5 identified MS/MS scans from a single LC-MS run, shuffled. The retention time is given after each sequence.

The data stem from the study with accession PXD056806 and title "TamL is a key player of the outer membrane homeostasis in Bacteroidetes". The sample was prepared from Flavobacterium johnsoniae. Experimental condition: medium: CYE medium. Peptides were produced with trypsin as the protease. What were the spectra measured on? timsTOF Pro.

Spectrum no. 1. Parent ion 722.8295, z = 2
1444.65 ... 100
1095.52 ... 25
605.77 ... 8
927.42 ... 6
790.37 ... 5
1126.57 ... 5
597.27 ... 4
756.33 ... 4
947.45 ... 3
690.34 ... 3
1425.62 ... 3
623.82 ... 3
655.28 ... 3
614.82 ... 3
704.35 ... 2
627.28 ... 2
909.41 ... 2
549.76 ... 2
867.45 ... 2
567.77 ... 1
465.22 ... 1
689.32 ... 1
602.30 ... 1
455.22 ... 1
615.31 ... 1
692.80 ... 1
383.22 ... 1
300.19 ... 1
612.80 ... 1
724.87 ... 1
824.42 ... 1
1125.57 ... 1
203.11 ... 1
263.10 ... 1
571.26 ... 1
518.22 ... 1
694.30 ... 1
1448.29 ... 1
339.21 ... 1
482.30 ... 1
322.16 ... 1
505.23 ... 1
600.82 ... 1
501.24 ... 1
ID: SFDPAHTSTYYR, 99%
Fragment annotation:
1444.65 ... 100 [parent]
1095.52 ... 25 [y(9)]
605.77 ... 8 [y(10)++]
927.42 ... 6 [y(7)]
790.37 ... 5 [y(6)]
1126.57 ... 5 [unassigned]
597.27 ... 4 [y(10)-NH3++]
756.33 ... 4 [b(7)]
947.45 ... 3 [unassigned]
690.34 ... 3 [unassigned]
1425.62 ... 3 [unassigned]
623.82 ... 3 [unassigned]
655.28 ... 3 [b(6)]
614.82 ... 3 [unassigned]
704.35 ... 2 [unassigned]
627.28 ... 2 [a(6)]
909.41 ... 2 [y(7)-H2O]
549.76 ... 2 [unassigned]
867.45 ... 2 [unassigned]
567.77 ... 1 [unassigned]
465.22 ... 1 [unassigned]
689.32 ... 1 [y(5)]
602.30 ... 1 [y(4)]
455.22 ... 1 [y(7)-H2O++]
615.31 ... 1 [unassigned]
692.80 ... 1 [unassigned]
383.22 ... 1 [unassigned]
300.19 ... 1 [unassigned]
612.80 ... 1 [unassigned]
724.87 ... 1 [unassigned]
824.42 ... 1 [unassigned]
1125.57 ... 1 [unassigned]
203.11 ... 1 [unassigned]
263.10 ... 1 [unassigned]
571.26 ... 1 [unassigned]
518.22 ... 1 [b(5)]
694.30 ... 1 [unassigned]
1448.29 ... 1 [unassigned]
339.21 ... 1 [unassigned]
482.30 ... 1 [unassigned]
322.16 ... 1 [unassigned]
505.23 ... 1 [unassigned]
600.82 ... 1 [unassigned]
501.24 ... 1 [y(3)]
Eluted at 30.7 min

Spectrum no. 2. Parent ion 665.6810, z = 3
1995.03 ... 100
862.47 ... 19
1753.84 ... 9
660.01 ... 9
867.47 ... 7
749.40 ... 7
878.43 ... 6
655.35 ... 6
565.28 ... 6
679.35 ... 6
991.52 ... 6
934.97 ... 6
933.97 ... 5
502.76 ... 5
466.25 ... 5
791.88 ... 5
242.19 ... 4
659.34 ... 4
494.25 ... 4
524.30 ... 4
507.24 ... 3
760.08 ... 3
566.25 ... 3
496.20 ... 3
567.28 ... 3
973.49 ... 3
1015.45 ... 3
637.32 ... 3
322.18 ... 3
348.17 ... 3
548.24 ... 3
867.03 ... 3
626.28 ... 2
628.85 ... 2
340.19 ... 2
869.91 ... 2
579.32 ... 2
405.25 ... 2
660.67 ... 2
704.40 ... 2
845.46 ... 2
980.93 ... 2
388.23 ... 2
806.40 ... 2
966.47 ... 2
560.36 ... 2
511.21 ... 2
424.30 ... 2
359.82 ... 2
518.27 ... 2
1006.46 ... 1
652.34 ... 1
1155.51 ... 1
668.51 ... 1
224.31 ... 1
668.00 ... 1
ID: KLDLAYYHELALNEFR, 99%
Fragment annotation:
1995.03 ... 100 [parent]
862.47 ... 19 [y(7)]
1753.84 ... 9 [y(14)]
660.01 ... 9 [parent-NH3+++]
867.47 ... 7 [b(7)]
749.40 ... 7 [y(6)]
878.43 ... 6 [unassigned]
655.35 ... 6 [unassigned]
565.28 ... 6 [y(4)]
679.35 ... 6 [unassigned]
991.52 ... 6 [y(8)]
934.97 ... 6 [unassigned]
933.97 ... 5 [y(15)++]
502.76 ... 5 [b(8)++]
466.25 ... 5 [unassigned]
791.88 ... 5 [unassigned]
242.19 ... 4 [b(2)]
659.34 ... 4 [b(11)++]
494.25 ... 4 [b(8)-NH3++]
524.30 ... 4 [b(5)-NH3]
507.24 ... 3 [unassigned]
760.08 ... 3 [unassigned]
566.25 ... 3 [unassigned]
496.20 ... 3 [unassigned]
567.28 ... 3 [b(9)++]
973.49 ... 3 [unassigned]
1015.45 ... 3 [unassigned]
637.32 ... 3 [y(10)-H2O++]
322.18 ... 3 [unassigned]
348.17 ... 3 [unassigned]
548.24 ... 3 [y(4)-NH3]
867.03 ... 3 [unassigned]
626.28 ... 2 [unassigned]
628.85 ... 2 [unassigned]
340.19 ... 2 [b(3)-NH3]
869.91 ... 2 [unassigned]
579.32 ... 2 [unassigned]
405.25 ... 2 [unassigned]
660.67 ... 2 [unassigned]
704.40 ... 2 [b(6)]
845.46 ... 2 [y(7)-NH3]
980.93 ... 2 [unassigned]
388.23 ... 2 [unassigned]
806.40 ... 2 [unassigned]
966.47 ... 2 [unassigned]
560.36 ... 2 [unassigned]
511.21 ... 2 [unassigned]
424.30 ... 2 [unassigned]
359.82 ... 2 [unassigned]
518.27 ... 2 [unassigned]
1006.46 ... 1 [unassigned]
652.34 ... 1 [unassigned]
1155.51 ... 1 [unassigned]
668.51 ... 1 [unassigned]
224.31 ... 1 [unassigned]
668.00 ... 1 [unassigned]
Eluted at 71.5 min

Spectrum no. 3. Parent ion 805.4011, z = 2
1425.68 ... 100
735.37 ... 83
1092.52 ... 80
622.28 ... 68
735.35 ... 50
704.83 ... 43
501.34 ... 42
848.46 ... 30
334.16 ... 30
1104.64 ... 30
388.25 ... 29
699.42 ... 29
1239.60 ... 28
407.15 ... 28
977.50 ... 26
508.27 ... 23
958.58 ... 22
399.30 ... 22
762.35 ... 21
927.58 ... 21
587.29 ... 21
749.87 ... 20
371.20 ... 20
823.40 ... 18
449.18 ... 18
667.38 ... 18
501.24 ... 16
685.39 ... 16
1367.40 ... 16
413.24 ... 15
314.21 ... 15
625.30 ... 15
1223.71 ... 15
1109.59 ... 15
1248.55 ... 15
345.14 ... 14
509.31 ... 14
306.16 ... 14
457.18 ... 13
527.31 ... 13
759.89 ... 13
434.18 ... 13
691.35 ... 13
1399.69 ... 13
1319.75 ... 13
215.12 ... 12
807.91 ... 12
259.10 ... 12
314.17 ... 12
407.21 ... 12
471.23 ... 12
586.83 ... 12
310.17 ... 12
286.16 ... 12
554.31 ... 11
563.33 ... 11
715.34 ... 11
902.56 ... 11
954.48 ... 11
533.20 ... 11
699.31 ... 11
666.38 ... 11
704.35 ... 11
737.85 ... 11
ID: LAWFDELLDTQMK, 99%
Fragment annotation:
1425.68 ... 100 [y(11)]
735.37 ... 83 [y(6)]
1092.52 ... 80 [y(9)]
622.28 ... 68 [y(5)]
735.35 ... 50 [unassigned]
704.83 ... 43 [y(11)-NH3++]
501.34 ... 42 [unassigned]
848.46 ... 30 [y(7)]
334.16 ... 30 [unassigned]
1104.64 ... 30 [unassigned]
388.25 ... 29 [unassigned]
699.42 ... 29 [unassigned]
1239.60 ... 28 [y(10)]
407.15 ... 28 [unassigned]
977.50 ... 26 [y(8)]
508.27 ... 23 [unassigned]
958.58 ... 22 [unassigned]
399.30 ... 22 [unassigned]
762.35 ... 21 [b(6)]
927.58 ... 21 [unassigned]
587.29 ... 21 [unassigned]
749.87 ... 20 [unassigned]
371.20 ... 20 [b(3)]
823.40 ... 18 [unassigned]
449.18 ... 18 [WFD internal]
667.38 ... 18 [unassigned]
501.24 ... 16 [unassigned]
685.39 ... 16 [unassigned]
1367.40 ... 16 [unassigned]
413.24 ... 15 [unassigned]
314.21 ... 15 [unassigned]
625.30 ... 15 [unassigned]
1223.71 ... 15 [unassigned]
1109.59 ... 15 [unassigned]
1248.55 ... 15 [unassigned]
345.14 ... 14 [DTQ internal]
509.31 ... 14 [unassigned]
306.16 ... 14 [unassigned]
457.18 ... 13 [unassigned]
527.31 ... 13 [unassigned]
759.89 ... 13 [unassigned]
434.18 ... 13 [unassigned]
691.35 ... 13 [unassigned]
1399.69 ... 13 [unassigned]
1319.75 ... 13 [unassigned]
215.12 ... 12 [unassigned]
807.91 ... 12 [unassigned]
259.10 ... 12 [unassigned]
314.17 ... 12 [unassigned]
407.21 ... 12 [unassigned]
471.23 ... 12 [unassigned]
586.83 ... 12 [unassigned]
310.17 ... 12 [unassigned]
286.16 ... 12 [unassigned]
554.31 ... 11 [unassigned]
563.33 ... 11 [unassigned]
715.34 ... 11 [unassigned]
902.56 ... 11 [unassigned]
954.48 ... 11 [unassigned]
533.20 ... 11 [unassigned]
699.31 ... 11 [unassigned]
666.38 ... 11 [unassigned]
704.35 ... 11 [unassigned]
737.85 ... 11 [unassigned]
Eluted at 80.8 min

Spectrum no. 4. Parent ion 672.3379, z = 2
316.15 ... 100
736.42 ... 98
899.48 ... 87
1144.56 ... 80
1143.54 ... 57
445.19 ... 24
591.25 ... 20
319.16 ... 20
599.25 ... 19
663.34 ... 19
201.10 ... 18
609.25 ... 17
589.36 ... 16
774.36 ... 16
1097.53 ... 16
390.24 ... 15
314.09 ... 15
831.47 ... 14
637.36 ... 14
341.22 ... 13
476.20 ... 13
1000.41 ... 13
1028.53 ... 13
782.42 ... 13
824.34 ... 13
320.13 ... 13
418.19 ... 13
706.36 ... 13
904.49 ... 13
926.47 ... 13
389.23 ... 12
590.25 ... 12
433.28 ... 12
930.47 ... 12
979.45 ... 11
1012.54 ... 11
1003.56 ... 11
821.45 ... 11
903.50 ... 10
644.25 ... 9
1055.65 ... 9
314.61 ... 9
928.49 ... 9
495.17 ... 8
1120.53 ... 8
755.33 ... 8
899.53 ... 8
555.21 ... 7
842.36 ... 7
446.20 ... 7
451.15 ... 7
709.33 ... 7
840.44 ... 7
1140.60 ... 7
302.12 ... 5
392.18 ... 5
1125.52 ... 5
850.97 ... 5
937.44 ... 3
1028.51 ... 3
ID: SIDEYFSILEK, 99%
Fragment annotation:
316.15 ... 100 [b(3)]
736.42 ... 98 [y(6)]
899.48 ... 87 [y(7)]
1144.56 ... 80 [unassigned]
1143.54 ... 57 [y(9)]
445.19 ... 24 [b(4)]
591.25 ... 20 [unassigned]
319.16 ... 20 [unassigned]
599.25 ... 19 [unassigned]
663.34 ... 19 [parent-H2O++]
201.10 ... 18 [unassigned]
609.25 ... 17 [unassigned]
589.36 ... 16 [y(5)]
774.36 ... 16 [unassigned]
1097.53 ... 16 [unassigned]
390.24 ... 15 [unassigned]
314.09 ... 15 [unassigned]
831.47 ... 14 [unassigned]
637.36 ... 14 [unassigned]
341.22 ... 13 [unassigned]
476.20 ... 13 [unassigned]
1000.41 ... 13 [unassigned]
1028.53 ... 13 [y(8)]
782.42 ... 13 [unassigned]
824.34 ... 13 [b(7)-H2O]
320.13 ... 13 [unassigned]
418.19 ... 13 [unassigned]
706.36 ... 13 [unassigned]
904.49 ... 13 [unassigned]
926.47 ... 13 [unassigned]
389.23 ... 12 [y(3)]
590.25 ... 12 [b(5)-H2O]
433.28 ... 12 [unassigned]
930.47 ... 12 [unassigned]
979.45 ... 11 [unassigned]
1012.54 ... 11 [unassigned]
1003.56 ... 11 [unassigned]
821.45 ... 11 [unassigned]
903.50 ... 10 [unassigned]
644.25 ... 9 [unassigned]
1055.65 ... 9 [unassigned]
314.61 ... 9 [unassigned]
928.49 ... 9 [unassigned]
495.17 ... 8 [unassigned]
1120.53 ... 8 [unassigned]
755.33 ... 8 [b(6)]
899.53 ... 8 [unassigned]
555.21 ... 7 [DEYF internal]
842.36 ... 7 [b(7)]
446.20 ... 7 [unassigned]
451.15 ... 7 [unassigned]
709.33 ... 7 [unassigned]
840.44 ... 7 [unassigned]
1140.60 ... 7 [unassigned]
302.12 ... 5 [unassigned]
392.18 ... 5 [unassigned]
1125.52 ... 5 [unassigned]
850.97 ... 5 [unassigned]
937.44 ... 3 [b(8)-H2O]
1028.51 ... 3 [unassigned]
Eluted at 75.5 min

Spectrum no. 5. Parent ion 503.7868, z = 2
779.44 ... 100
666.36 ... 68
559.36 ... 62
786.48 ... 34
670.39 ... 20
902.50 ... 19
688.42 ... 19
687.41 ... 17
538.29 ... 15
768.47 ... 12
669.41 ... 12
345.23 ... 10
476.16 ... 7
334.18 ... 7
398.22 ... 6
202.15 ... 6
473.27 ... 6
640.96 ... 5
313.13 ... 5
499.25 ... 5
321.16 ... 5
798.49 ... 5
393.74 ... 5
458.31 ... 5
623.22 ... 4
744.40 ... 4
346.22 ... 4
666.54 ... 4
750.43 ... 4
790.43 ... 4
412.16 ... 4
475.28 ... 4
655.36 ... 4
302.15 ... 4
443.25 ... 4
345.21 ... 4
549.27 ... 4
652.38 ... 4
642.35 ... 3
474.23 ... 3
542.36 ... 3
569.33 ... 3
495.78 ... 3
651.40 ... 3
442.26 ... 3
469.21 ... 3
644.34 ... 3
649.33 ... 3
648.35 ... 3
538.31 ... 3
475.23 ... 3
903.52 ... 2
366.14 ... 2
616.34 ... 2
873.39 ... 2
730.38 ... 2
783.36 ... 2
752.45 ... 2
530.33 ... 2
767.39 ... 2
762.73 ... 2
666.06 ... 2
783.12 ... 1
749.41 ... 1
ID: GYVQTILGR, 99%
Fragment annotation:
779.44 ... 100 [unassigned]
666.36 ... 68 [unassigned]
559.36 ... 62 [y(5)]
786.48 ... 34 [y(7)]
670.39 ... 20 [y(6)-NH3]
902.50 ... 19 [unassigned]
688.42 ... 19 [unassigned]
687.41 ... 17 [y(6)]
538.29 ... 15 [unassigned]
768.47 ... 12 [y(7)-H2O]
669.41 ... 12 [y(6)-H2O]
345.23 ... 10 [y(3)]
476.16 ... 7 [unassigned]
334.18 ... 7 [unassigned]
398.22 ... 6 [unassigned]
202.15 ... 6 [unassigned]
473.27 ... 6 [unassigned]
640.96 ... 5 [unassigned]
313.13 ... 5 [unassigned]
499.25 ... 5 [unassigned]
321.16 ... 5 [unassigned]
798.49 ... 5 [unassigned]
393.74 ... 5 [unassigned]
458.31 ... 5 [y(4)]
623.22 ... 4 [unassigned]
744.40 ... 4 [unassigned]
346.22 ... 4 [unassigned]
666.54 ... 4 [unassigned]
750.43 ... 4 [unassigned]
790.43 ... 4 [unassigned]
412.16 ... 4 [unassigned]
475.28 ... 4 [y(8)++]
655.36 ... 4 [unassigned]
302.15 ... 4 [b(3)-H2O]
443.25 ... 4 [unassigned]
345.21 ... 4 [unassigned]
549.27 ... 4 [b(5)]
652.38 ... 4 [unassigned]
642.35 ... 3 [unassigned]
474.23 ... 3 [unassigned]
542.36 ... 3 [unassigned]
569.33 ... 3 [unassigned]
495.78 ... 3 [unassigned]
651.40 ... 3 [unassigned]
442.26 ... 3 [unassigned]
469.21 ... 3 [unassigned]
644.34 ... 3 [b(6)-H2O]
649.33 ... 3 [unassigned]
648.35 ... 3 [unassigned]
538.31 ... 3 [unassigned]
475.23 ... 3 [unassigned]
903.52 ... 2 [unassigned]
366.14 ... 2 [unassigned]
616.34 ... 2 [unassigned]
873.39 ... 2 [unassigned]
730.38 ... 2 [unassigned]
783.36 ... 2 [unassigned]
752.45 ... 2 [unassigned]
530.33 ... 2 [unassigned]
767.39 ... 2 [unassigned]
762.73 ... 2 [unassigned]
666.06 ... 2 [unassigned]
783.12 ... 1 [unassigned]
749.41 ... 1 [unassigned]
Eluted at 52.7 min